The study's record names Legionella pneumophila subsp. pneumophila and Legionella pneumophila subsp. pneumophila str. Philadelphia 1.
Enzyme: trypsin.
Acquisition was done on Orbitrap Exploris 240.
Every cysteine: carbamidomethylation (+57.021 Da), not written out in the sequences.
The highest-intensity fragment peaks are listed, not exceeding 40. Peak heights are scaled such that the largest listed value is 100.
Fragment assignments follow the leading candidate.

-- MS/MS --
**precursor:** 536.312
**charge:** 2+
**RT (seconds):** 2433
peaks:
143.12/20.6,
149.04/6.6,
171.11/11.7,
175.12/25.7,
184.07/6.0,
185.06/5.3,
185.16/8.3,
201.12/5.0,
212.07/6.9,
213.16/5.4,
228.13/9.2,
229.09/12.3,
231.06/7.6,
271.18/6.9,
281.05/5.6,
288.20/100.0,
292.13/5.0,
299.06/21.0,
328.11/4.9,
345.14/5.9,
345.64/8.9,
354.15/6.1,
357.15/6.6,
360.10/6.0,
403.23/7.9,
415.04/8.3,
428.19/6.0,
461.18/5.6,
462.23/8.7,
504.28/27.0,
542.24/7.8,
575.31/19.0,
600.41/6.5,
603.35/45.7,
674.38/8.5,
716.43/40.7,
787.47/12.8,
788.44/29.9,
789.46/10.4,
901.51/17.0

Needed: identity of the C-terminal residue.
Arginine [R].

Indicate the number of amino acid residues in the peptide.
10 residues long.

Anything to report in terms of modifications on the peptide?
Modifications to report: none.

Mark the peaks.
y1 175.12
y4 462.23
y5 575.31
y6 674.38
y7 788.44
y8 901.51
b2 171.11
a2 143.12

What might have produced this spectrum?
AVINVLTGER, 0.99